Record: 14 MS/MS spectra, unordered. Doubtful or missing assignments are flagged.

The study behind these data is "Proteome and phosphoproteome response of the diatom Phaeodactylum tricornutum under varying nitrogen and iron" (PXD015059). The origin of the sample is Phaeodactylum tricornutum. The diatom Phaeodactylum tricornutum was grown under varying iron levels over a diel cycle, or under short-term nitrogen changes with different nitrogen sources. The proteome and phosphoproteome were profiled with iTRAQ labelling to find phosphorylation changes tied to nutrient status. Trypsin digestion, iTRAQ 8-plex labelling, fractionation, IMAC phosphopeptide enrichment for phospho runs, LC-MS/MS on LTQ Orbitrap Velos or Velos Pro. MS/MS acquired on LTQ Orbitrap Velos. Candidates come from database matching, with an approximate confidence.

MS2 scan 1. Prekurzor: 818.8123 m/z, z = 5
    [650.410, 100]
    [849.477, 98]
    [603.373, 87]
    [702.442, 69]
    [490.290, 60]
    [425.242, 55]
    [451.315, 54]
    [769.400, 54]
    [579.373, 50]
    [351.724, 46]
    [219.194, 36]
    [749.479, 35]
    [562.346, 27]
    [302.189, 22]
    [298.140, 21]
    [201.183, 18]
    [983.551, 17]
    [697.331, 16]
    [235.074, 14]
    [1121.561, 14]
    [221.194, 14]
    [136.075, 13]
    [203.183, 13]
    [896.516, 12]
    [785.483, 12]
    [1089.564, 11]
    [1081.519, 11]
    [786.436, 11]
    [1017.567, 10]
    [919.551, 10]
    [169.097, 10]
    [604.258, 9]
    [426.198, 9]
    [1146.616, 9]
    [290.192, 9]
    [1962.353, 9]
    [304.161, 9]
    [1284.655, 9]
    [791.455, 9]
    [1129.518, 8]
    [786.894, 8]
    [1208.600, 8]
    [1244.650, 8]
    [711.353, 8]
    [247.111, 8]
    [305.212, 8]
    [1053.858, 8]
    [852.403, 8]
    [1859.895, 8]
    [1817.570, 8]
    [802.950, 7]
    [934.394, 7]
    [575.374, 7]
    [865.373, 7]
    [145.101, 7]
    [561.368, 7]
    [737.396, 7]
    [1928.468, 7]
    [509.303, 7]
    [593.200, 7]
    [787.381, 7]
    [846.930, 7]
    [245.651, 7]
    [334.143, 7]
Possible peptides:
* [iTRAQ8plex]-GQIVM[Oxidation]PAEQM[Oxidation]TDGK[iTRAQ8plex]DPDLYDNFSM[Oxidation]VAQK[iTRAQ8plex] with an M+1 precursor	0.95
Backbone bonds with an ion: 14 of 27; Residues whose order the peaks leave open: G1-Q2, P6-A7, Q9-D15, P16-D20, N21-F22
Assignments: y1+ (451.315), y2+ (579.373), y2++ (290.192), y3+ (650.410), y4+ (749.479), y5+ (896.516), y6+ (983.551), y8+ (1244.650), b2+ (490.290), b3+ (603.373), b4+ (702.442), b5+ (849.477), b7+ (1017.567), b8+ (1146.616), b15++ (1121.561), y2-H2O+ (561.368), y2-NH3+ (562.346), y6-CH4SO+ (919.551), b5-CH4SO+ (785.483), a3+ (575.374), internal PA (169.097), internal SM[Oxidation] (235.074), internal VM[Oxidation] (247.111), internal PAE (298.140), internal SM[Oxidation]V (334.143), internal PAEQ (426.198), internal PDLYD (604.258), immonium Y (136.075), intact tag (305.212)

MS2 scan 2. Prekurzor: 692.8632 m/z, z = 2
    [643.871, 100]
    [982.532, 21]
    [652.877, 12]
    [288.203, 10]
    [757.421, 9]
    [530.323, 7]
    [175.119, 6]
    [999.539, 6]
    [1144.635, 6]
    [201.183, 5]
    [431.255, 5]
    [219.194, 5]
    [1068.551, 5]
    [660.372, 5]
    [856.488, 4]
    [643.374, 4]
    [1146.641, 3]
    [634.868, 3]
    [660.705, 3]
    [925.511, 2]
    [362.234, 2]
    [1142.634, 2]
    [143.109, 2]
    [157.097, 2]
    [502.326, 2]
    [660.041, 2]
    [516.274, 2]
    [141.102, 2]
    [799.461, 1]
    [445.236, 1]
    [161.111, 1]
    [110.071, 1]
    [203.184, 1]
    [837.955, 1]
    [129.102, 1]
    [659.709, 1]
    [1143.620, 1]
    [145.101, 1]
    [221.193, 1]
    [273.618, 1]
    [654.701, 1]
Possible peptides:
* [iTRAQ8plex]-GS[Phospho]VPTAAEIR	0.99
Precursor mass error: +3.8 ppm; Backbone bonds with an ion: 6 of 9; Residues whose order the peaks leave open: T5-E8
Assignments: y1+ (175.119), y2+ (288.203), y6+ (660.372), y7+ (757.421), y8+ (856.488), b1+ (362.234), y9-H3PO4+ (925.511), b2-H3PO4+ (431.255), b3-H3PO4+ (530.323), b6-H3PO4+ (799.461), b8-H3PO4+ (999.539), precursor-H3PO4++ (643.871)

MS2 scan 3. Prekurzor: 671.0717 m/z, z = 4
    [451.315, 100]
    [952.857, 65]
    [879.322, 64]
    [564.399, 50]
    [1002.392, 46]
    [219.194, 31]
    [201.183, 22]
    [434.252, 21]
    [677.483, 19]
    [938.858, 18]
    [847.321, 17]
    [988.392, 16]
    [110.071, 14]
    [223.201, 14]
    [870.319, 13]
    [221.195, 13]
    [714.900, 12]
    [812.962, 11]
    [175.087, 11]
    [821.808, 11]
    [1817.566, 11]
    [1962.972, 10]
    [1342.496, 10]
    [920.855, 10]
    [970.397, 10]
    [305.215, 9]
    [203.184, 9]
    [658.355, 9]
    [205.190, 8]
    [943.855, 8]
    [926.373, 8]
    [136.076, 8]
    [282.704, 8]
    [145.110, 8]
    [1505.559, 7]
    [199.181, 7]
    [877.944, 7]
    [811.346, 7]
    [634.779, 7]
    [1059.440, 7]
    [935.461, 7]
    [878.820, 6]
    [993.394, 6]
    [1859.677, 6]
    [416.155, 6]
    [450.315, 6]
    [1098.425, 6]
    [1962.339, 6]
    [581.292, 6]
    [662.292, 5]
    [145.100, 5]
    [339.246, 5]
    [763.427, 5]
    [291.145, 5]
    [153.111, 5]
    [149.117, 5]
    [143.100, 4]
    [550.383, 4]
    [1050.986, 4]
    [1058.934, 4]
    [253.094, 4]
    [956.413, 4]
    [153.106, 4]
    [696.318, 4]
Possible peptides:
* [iTRAQ8plex]-EM[Oxidation]DDDGDEDYHDFVLLK[iTRAQ8plex] with an M+1 precursor	0.99
Backbone bonds with an ion: 14 of 16; Residues whose order the peaks leave open: G6-D7, E8-D9
Assignments: y1+ (451.315), y2+ (564.399), y2++ (282.704), y3+ (677.483), y3++ (339.246), y12++ (877.944), y13++ (935.461), b1+ (434.252), b2+ (581.292), b3+ (696.318), b4+ (811.346), b5+ (926.373), b7+ (1098.425), b9+ (1342.496), b10+ (1505.559), b11++ (821.808), b12++ (879.322), b13++ (952.857), b14++ (1002.392), b15++ (1058.934), b12-H2O++ (870.319), b13-H2O++ (943.855), b14-H2O++ (993.394), internal HD (253.094), internal DYH (416.155), immonium H (110.071), immonium Y (136.076), intact tag (305.215), b15++ isotope (1059.440)

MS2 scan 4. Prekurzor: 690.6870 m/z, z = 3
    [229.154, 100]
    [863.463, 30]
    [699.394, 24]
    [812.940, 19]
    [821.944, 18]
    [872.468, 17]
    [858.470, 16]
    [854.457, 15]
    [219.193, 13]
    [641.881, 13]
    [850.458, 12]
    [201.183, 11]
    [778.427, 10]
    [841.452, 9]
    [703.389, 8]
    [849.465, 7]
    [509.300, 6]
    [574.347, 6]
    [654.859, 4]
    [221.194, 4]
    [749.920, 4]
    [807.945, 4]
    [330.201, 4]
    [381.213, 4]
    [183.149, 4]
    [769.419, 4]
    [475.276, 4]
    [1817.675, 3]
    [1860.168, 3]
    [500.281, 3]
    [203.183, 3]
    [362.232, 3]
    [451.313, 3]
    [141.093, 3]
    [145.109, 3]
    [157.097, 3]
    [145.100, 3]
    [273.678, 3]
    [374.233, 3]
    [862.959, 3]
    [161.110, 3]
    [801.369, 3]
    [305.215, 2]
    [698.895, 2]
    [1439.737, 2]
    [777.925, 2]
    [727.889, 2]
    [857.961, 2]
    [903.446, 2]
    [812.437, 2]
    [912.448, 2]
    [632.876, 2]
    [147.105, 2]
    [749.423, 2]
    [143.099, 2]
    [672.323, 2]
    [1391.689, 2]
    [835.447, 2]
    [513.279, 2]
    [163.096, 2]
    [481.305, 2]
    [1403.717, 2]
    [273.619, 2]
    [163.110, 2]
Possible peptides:
* [iTRAQ8plex]-S[Phospho]TVEFK[iTRAQ8plex]DTGSTPI	0.85
* [iTRAQ8plex]-ST[Phospho]VEFK[iTRAQ8plex]DTGSTPI	0.10
Precursor mass error: -7.3 ppm; Backbone bonds with an ion: 4 of 12; Residues whose order the peaks leave open: S1-V3, F5-S10, P12-I13
Assignments (best match): y2+ (229.154), y3+ (330.201), b3+ (672.323), b4+ (801.369), b2-H3PO4+ (475.276), b3-H3PO4+ (574.347), b4-H3PO4+ (703.389), b5-H3PO4+ (850.458), b6-H3PO4++ (641.881), b7-H3PO4++ (699.394), b8-H3PO4++ (749.920), b9-H3PO4++ (778.427), b10-H3PO4++ (821.944), b11-H3PO4++ (872.468), b11-H2O++ (912.448), intact tag (305.215)

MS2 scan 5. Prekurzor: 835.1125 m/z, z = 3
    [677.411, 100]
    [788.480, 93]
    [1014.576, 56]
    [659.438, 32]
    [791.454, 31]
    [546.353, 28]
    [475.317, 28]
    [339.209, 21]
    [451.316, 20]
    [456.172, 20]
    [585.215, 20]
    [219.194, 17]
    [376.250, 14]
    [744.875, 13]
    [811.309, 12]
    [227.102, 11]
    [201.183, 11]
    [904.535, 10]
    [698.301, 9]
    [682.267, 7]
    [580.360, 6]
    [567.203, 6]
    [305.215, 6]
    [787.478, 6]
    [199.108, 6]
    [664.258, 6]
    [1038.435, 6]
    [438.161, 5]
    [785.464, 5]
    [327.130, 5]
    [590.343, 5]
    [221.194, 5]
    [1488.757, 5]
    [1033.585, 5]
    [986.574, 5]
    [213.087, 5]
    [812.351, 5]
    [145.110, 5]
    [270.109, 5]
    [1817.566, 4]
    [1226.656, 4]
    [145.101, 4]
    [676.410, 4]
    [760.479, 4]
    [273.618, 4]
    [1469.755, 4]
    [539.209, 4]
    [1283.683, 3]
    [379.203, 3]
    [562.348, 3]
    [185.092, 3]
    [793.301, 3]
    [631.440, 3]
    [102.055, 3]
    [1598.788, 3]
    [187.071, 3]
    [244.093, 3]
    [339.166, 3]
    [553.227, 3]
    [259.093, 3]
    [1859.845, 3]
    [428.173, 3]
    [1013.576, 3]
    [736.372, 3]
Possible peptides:
* [iTRAQ8plex]-AVALEPEPDGGEELNPEK[iTRAQ8plex] with an M+1 precursor	0.99
Backbone bonds with an ion: 14 of 17; Residues whose order the peaks leave open: P6-E7, P8-D9, G11-E12
Assignments: y1+ (451.316), y2+ (580.360), y3+ (677.411), y3++ (339.209), y4+ (791.454), y5+ (904.535), y6+ (1033.585), y11+ (1488.757), y11++ (744.875), b1+ (376.250), b2+ (475.317), b3+ (546.353), b4+ (659.438), b5+ (788.480), b7+ (1014.576), b9+ (1226.656), b10+ (1283.683), b12+ (1469.755), b13+ (1598.788), y2-H2O+ (562.348), y11-NH3++ (736.372), a4+ (631.440), a5+ (760.479), a7+ (986.574), internal PD-CO (185.092), internal GE (187.071), internal EP-CO (199.108), internal PD (213.087), internal EP (227.102), internal GGE (244.093), internal EE (259.093), internal PDG (270.109), internal PDGG (327.130), internal PDGGE (456.172), internal PEPDGG (553.227), internal PDGGEE (585.215), immonium E (102.055), intact tag (305.215)

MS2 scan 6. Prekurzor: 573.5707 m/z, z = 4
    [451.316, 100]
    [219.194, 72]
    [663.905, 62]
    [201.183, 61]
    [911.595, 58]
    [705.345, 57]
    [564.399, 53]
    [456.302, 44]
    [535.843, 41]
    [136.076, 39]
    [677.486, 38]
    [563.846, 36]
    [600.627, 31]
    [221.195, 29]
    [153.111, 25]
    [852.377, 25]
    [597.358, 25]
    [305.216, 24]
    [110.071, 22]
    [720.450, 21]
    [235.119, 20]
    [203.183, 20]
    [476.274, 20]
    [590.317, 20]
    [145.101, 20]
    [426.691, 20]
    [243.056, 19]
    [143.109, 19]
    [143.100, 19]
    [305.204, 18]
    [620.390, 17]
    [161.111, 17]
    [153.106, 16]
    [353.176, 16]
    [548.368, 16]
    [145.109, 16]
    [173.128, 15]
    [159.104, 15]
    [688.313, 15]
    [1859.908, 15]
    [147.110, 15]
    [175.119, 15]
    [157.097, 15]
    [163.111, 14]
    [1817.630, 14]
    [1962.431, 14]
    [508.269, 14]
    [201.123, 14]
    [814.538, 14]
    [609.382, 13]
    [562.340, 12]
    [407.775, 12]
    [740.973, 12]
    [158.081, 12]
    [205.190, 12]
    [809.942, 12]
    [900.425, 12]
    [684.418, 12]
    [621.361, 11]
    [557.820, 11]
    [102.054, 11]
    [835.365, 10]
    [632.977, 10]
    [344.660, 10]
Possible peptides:
* [iTRAQ8plex]-GNNDM[Oxidation]LSISQPHIIK[iTRAQ8plex]	0.99
Precursor mass error: -1.2 ppm; Backbone bonds with an ion: 12 of 14; Residues whose order the peaks leave open: G1-N2, S9-Q10
Assignments: y1+ (451.316), y2+ (564.399), y3+ (677.486), y4+ (814.538), y4++ (407.775), y5+ (911.595), y5++ (456.302), y7++ (563.846), y8++ (620.390), y9++ (663.905), y10++ (720.450), b2+ (476.274), b3+ (590.317), b4+ (705.345), b5+ (852.377), b4-NH3+ (688.313), b5-NH3+ (835.365), internal LS-CO (173.128), internal LS (201.123), internal PH (235.119), immonium H (110.071), intact tag (305.216)

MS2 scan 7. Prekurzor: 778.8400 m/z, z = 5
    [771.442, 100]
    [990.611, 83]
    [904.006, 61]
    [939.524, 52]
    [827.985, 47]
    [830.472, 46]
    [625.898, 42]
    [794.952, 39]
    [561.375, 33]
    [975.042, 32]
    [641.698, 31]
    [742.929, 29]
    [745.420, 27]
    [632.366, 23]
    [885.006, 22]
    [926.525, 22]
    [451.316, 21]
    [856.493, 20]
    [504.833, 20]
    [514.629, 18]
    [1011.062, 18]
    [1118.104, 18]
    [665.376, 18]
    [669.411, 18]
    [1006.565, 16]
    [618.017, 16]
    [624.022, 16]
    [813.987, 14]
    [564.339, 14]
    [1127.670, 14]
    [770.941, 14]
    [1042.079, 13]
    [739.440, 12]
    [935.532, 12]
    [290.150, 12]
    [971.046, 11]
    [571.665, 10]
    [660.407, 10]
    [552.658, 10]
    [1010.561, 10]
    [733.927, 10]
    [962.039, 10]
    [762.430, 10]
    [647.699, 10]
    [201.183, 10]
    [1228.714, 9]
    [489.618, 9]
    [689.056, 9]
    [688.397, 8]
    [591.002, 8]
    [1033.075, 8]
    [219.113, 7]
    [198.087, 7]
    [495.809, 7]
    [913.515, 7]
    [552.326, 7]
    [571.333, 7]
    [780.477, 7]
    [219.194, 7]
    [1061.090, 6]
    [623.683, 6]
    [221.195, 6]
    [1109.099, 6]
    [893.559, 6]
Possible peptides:
* [iTRAQ8plex]-K[iTRAQ8plex]ASLLESM[Oxidation]GLGGTAAAFAVNFTHPIETVK[iTRAQ8plex] with an M+1 precursor	0.99
Backbone bonds with an ion: 23 of 28; Residues whose order the peaks leave open: K1-L4, E26-V28
Assignments: y1+ (451.316), y4+ (780.477), y5+ (893.559), y6+ (990.611), y6++ (495.809), y7+ (1127.670), y7++ (564.339), y8+ (1228.714), y9++ (688.397), y10++ (745.420), y11++ (794.952), y12++ (830.472), y13++ (904.006), y14++ (939.524), y15++ (975.042), y16++ (1010.561), y17++ (1061.090), y19++ (1118.104), b4++ (504.833), b5++ (561.375), b6++ (625.898), b7++ (669.411), b8++ (742.929), b9++ (771.442), b10++ (827.985), b11++ (856.493), b12++ (885.006), b13++ (935.532), b14++ (971.046), b15++ (1006.565), b16++ (1042.079), y19-H2O++ (1109.099), b7-H2O++ (660.407), b8-H2O++ (733.927), b9-H2O++ (762.430), b13-H2O++ (926.525), b14-H2O++ (962.039), b16-H2O++ (1033.075), internal AF (219.113), internal AAF (290.150), y16++ isotope (1011.062)

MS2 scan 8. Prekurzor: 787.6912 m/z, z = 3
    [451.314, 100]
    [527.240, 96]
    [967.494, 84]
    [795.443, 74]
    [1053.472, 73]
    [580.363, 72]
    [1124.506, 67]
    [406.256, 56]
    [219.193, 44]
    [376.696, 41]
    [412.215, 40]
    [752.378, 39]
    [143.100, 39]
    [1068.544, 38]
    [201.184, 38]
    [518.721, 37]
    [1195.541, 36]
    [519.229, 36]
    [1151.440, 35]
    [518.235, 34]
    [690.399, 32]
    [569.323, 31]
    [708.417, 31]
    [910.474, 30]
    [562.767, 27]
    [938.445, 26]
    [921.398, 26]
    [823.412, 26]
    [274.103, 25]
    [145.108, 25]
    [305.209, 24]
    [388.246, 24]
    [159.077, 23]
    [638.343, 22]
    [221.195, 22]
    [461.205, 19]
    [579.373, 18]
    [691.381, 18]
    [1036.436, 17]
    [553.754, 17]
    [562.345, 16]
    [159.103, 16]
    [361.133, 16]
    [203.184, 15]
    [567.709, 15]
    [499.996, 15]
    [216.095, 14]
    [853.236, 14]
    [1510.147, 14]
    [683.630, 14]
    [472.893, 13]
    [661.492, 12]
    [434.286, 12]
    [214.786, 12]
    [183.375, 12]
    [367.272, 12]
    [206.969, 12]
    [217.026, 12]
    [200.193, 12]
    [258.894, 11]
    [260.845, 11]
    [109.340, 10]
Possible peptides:
* [iTRAQ8plex]-TYS[Phospho]NADDAATGDSQQ[Deamidated]K[iTRAQ8plex]	0.65
* [iTRAQ8plex]-TYS[Phospho]NADDAATGDSQ[Deamidated]QK[iTRAQ8plex]	0.20
Assignments (best match): y1+ (451.314), y2+ (580.363), y3+ (708.417), y4+ (795.443), y5+ (910.474), y6+ (967.494), y7+ (1068.544), b1+ (406.256), b2+ (569.323), b5+ (921.398), b6+ (1036.436), b7+ (1151.440), y1-NH3+ (434.286), y2-H2O+ (562.345), y3-H2O+ (690.399), y3-NH3+ (691.381), b3-H3PO4+ (638.343), b4-H3PO4+ (752.378), b5-H3PO4+ (823.412), b6-H3PO4+ (938.445), b7-H3PO4+ (1053.472), b8-H3PO4+ (1124.506), b9-H3PO4+ (1195.541), internal TG (159.077), internal SQ (216.095), internal TGD (274.103), internal TGDS (361.133), intact tag (305.209)

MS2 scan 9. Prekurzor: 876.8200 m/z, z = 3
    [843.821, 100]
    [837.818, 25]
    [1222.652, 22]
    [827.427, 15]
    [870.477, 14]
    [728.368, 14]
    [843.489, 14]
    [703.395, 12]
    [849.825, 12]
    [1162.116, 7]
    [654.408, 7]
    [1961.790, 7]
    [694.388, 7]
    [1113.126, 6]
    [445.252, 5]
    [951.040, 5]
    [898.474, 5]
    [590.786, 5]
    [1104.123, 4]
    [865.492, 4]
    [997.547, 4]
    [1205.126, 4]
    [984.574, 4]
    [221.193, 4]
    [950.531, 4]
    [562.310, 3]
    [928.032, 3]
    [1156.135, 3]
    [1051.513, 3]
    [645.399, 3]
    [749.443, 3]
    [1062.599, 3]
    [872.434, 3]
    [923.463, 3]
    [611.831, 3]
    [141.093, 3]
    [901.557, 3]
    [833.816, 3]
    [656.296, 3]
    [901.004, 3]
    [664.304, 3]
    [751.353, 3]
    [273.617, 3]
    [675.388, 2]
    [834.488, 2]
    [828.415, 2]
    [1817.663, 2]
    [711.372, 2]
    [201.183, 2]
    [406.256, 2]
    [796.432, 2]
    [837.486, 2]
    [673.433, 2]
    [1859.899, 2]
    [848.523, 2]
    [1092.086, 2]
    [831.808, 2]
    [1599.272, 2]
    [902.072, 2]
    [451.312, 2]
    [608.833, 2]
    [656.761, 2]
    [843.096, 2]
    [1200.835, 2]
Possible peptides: no peptide assigned

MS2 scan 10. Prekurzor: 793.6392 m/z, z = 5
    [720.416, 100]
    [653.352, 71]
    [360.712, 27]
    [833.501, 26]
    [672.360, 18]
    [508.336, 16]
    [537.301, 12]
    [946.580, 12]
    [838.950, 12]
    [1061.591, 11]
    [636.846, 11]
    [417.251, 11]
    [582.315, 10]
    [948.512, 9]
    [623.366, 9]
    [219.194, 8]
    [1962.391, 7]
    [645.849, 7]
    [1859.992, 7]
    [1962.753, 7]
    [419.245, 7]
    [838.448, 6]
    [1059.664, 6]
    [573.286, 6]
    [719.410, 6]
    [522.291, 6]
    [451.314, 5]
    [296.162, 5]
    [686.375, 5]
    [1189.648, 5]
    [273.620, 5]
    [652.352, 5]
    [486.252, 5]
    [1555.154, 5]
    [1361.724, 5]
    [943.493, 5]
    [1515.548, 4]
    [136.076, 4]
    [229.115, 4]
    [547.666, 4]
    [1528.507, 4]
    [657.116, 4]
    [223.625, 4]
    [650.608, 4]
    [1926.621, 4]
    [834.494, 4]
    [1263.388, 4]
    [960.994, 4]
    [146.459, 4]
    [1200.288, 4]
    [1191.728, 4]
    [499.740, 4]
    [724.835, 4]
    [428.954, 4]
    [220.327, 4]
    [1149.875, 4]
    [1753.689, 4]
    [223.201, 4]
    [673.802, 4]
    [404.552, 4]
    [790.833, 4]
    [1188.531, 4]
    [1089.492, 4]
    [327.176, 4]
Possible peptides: not identified

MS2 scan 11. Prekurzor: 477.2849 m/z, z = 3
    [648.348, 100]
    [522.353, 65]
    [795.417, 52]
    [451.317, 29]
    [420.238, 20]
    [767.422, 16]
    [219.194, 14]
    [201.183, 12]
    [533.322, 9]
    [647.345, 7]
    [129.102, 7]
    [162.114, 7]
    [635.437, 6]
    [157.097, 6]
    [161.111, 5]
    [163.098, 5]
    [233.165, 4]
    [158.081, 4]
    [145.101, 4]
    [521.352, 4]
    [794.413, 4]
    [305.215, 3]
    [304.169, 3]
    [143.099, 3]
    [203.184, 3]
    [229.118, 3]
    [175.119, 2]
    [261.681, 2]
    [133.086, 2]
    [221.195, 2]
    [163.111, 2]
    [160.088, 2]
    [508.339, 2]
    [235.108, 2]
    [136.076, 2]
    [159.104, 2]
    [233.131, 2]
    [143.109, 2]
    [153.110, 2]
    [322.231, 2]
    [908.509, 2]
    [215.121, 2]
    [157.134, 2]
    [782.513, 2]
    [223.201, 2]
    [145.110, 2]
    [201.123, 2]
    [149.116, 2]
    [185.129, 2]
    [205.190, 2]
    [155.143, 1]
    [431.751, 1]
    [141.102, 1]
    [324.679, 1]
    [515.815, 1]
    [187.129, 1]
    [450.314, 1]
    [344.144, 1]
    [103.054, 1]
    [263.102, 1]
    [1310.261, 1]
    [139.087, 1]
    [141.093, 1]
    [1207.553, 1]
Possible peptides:
* [iTRAQ8plex]-DIDFIAK[iTRAQ8plex]	0.99
Precursor mass error: -7.6 ppm; Backbone bonds with an ion: 6 of 6; Residues whose order the peaks leave open: none
Assignments: y1+ (451.317), y2+ (522.353), y2++ (261.681), y3+ (635.437), y4+ (782.513), b1+ (420.238), b2+ (533.322), b3+ (648.348), b4+ (795.417), b5+ (908.509), a4+ (767.422), internal IA-CO (157.134), internal IA (185.129), internal ID-CO (201.123), internal ID (229.118), internal DF-CO (235.108), internal DF (263.102), intact tag (305.215)

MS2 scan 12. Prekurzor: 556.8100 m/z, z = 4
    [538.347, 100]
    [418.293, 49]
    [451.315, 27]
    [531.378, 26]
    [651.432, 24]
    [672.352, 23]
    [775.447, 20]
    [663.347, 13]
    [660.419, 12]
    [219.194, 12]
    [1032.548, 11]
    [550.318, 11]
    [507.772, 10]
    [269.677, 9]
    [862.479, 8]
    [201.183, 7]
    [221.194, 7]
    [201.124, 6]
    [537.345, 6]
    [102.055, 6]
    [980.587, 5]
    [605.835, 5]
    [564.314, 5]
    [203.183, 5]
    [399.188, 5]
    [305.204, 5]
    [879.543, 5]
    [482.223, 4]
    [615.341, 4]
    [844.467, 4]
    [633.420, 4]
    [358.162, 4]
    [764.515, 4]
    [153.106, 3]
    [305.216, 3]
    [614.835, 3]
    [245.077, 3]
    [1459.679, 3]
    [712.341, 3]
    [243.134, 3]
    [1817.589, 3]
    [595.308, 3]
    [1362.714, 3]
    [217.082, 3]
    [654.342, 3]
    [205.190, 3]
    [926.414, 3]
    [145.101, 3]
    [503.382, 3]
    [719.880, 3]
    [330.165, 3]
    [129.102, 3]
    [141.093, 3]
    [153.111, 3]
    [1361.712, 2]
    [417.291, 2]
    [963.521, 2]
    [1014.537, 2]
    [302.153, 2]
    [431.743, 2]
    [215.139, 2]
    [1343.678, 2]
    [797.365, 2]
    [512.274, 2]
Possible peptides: no reliable match

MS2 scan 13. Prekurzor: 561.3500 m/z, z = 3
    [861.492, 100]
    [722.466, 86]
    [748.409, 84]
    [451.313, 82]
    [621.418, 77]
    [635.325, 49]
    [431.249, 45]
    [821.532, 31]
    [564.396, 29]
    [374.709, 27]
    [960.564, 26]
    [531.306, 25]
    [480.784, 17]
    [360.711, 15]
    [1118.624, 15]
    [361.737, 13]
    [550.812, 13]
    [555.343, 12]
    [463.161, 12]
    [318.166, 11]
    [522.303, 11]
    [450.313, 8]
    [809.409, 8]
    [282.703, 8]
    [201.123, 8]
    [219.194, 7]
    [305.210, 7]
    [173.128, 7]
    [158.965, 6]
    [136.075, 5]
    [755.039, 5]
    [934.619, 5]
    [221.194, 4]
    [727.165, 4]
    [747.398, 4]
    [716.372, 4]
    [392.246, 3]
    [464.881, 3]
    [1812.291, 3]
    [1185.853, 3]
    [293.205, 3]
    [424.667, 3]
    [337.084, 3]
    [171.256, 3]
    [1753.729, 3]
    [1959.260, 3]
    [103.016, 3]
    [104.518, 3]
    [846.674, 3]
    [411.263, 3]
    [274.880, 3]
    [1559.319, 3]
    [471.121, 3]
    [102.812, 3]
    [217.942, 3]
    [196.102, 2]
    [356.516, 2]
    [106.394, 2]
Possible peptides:
* [iTRAQ8plex]-SQDILVTGIK[iTRAQ8plex]	0.99
Precursor mass error: +2.7 ppm; Backbone bonds with an ion: 8 of 9; Residues whose order the peaks leave open: Q2-D3
Assignments: y1+ (451.313), y2+ (564.396), y2++ (282.703), y3+ (621.418), y4+ (722.466), y4++ (361.737), y5+ (821.532), y6+ (934.619), b1+ (392.246), b3+ (635.325), b4+ (748.409), b5+ (861.492), b6+ (960.564), b8+ (1118.624), precursor-H2O+++ (555.343), internal VT-CO (173.128), internal VT (201.123), intact tag (305.210)

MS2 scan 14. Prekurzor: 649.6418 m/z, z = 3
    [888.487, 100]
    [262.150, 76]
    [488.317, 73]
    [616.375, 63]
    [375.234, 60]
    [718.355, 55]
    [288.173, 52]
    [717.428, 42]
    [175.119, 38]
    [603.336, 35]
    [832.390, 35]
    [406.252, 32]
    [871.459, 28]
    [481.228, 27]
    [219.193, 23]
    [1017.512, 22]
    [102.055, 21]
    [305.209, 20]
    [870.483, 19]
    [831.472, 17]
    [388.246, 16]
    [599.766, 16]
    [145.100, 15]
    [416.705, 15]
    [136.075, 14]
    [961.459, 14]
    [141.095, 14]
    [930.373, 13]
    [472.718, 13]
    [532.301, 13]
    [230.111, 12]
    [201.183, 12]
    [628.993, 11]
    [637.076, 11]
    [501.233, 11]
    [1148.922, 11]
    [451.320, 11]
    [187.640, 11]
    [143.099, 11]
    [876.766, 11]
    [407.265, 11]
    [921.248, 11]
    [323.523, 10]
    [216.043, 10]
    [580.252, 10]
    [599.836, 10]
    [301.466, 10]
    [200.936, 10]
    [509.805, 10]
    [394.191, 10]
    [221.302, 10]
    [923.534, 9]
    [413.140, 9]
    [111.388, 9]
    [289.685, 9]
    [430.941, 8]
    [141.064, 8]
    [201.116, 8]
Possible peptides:
* [iTRAQ8plex]-TGS[Phospho]ADNEGNTQLLSR	0.75
* [iTRAQ8plex]-T[Phospho]GSADNEGNTQLLSR	0.25
Assignments (best match): y1+ (175.119), y2+ (262.150), y3+ (375.234), y4+ (488.317), y5+ (616.375), y6+ (717.428), y7+ (831.472), y8+ (888.487), y9+ (1017.512), b1+ (406.252), b6+ (930.373), y8-H2O+ (870.483), y8-NH3+ (871.459), b3-H3PO4+ (532.301), b4-H3PO4+ (603.336), b5-H3PO4+ (718.355), b6-H3PO4+ (832.390), b7-H3PO4+ (961.459), internal TQ (230.111), immonium E (102.055), intact tag (305.209)